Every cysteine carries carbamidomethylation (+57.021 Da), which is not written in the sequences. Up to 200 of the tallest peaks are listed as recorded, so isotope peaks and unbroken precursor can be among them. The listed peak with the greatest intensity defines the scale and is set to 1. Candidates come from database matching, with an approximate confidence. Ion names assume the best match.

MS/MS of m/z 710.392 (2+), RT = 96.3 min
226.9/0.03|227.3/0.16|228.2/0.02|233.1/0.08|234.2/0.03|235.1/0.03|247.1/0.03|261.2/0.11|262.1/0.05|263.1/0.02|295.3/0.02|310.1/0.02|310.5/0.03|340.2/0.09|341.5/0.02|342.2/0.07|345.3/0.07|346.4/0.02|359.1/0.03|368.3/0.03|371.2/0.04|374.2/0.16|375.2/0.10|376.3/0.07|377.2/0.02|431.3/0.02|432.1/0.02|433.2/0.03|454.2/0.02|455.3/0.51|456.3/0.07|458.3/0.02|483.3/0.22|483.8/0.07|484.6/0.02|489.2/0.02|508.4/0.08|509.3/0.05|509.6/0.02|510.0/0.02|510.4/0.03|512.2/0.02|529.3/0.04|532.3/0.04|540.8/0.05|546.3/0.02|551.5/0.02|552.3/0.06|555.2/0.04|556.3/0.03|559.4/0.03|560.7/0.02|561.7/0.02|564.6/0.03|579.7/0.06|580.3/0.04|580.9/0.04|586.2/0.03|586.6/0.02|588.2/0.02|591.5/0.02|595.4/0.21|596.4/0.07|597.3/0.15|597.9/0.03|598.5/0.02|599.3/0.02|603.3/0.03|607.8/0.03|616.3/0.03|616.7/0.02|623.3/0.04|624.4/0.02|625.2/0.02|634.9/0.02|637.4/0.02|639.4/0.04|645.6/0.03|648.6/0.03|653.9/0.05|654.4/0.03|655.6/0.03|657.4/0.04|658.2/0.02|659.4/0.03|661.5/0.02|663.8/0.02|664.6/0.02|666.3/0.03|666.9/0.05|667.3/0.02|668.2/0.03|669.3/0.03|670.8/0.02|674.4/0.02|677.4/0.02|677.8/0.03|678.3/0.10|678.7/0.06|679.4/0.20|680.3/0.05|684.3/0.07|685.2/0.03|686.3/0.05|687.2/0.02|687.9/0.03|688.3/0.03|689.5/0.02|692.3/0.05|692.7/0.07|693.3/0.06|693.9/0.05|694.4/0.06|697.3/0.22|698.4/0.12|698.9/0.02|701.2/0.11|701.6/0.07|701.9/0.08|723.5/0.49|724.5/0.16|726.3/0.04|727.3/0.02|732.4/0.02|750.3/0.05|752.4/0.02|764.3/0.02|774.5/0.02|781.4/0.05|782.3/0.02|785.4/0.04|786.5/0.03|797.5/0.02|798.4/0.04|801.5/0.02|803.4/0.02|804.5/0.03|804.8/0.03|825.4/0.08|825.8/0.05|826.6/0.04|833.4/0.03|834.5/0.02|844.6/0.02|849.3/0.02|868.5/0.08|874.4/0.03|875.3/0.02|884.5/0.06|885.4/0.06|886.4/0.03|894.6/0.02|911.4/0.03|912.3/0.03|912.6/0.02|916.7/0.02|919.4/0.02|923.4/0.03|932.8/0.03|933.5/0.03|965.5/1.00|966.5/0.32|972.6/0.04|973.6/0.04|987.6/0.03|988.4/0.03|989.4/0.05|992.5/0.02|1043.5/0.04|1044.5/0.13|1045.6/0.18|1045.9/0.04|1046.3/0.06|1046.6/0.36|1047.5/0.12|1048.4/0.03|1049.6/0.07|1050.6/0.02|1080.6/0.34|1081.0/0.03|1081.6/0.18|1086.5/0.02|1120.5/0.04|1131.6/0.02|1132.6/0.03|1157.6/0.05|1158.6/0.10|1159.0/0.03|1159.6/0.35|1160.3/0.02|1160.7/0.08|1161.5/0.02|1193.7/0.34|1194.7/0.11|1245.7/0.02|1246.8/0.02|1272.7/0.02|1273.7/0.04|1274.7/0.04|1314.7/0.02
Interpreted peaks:
345.3  y(3) +GLR
508.4  y(4) +Y
595.4  y(5) +S
694.4  y(6) +V
868.5  y(8) +SS
965.5  y(9) +P
483.3  y(9)^2
1080.6  y(10) +D
1193.7  y(11) +L
597.3  y(11)^2
227.3  b(2) +LL
340.2  b(3) +L
455.3  b(4) +D
552.3  b(5) +P
639.4  b(6) +S
825.4  b(8) +SV
1132.6  b(11) +SYG
1245.7  b(12) +L
701.2  precursor-H2O^2
456.3  b(4) 13C
596.4  y(5) 13C
966.5  y(9) 13C
1194.7  y(11) 13C
Sequences that fit:
  LLLDPSSVSYGLR: 0.99
Mods: none
Chemical formula: C64H106N16O20
Calculated monoisotopic mass: 1418.7769 Da
Explained intensity: 34%
Bonds covered: 11 of 12
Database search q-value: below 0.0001
Taxon: Prymnesium parvum
Neutral mass: 1418.769 Da
Order taken from the database: none

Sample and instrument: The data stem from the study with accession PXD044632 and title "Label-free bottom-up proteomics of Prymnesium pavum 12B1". Biological source: Prymnesium parvum. Experimental condition: strain: 12B1; material: lyophilized cell pellet; extract: tryptic peptides (urea/SDS lysate). Protein cleavage by trypsin. The fragmentation method was CID, and the measurements were made on Orbitrap Fusion. MS2 resolution: low (0.5 m/z tolerance).